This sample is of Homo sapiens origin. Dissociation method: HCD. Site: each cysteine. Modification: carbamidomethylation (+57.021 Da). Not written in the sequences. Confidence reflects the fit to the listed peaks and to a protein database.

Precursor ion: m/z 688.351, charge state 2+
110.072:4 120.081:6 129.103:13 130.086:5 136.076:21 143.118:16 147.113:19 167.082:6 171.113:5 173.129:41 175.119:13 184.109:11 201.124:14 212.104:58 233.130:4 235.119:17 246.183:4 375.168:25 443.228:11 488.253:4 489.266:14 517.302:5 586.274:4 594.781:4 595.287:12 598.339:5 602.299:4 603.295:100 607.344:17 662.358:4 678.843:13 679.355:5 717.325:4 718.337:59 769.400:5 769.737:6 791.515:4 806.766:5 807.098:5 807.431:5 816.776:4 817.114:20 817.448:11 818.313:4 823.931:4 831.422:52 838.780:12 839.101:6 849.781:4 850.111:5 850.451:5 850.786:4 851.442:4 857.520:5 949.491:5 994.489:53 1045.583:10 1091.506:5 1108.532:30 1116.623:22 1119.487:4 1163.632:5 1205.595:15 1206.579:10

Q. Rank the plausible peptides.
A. GLPNYLNDDQVK, probability 0.99

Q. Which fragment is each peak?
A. y1-H2O 129.103 | y1-NH3 130.086 | immonium Y 136.076 | a2 143.118 | y1 147.113 | b2 171.113 | internal PN-CO 184.109 | internal PN 212.104 | y2 246.183 | internal PNY 375.168 | internal LPNY 488.253 | y4 489.266 | y10-NH3++ 594.781 | internal PNYLN 602.299 | y10++ 603.295 | internal PNYLND 717.325 | y6 718.337 | y7 831.422 | y8 994.489 | y9-NH3 1091.506 | y9 1108.532 | y10 1205.595

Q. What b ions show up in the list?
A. b2.

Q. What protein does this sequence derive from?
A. Splicing factor U2AF 65 kDa subunit (U2AF2, P26368), residues 265 to 276.

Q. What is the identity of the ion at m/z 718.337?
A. m/z 718.337 is due to y6, that is, the last 6 residues (NDDQVK), charge 1+.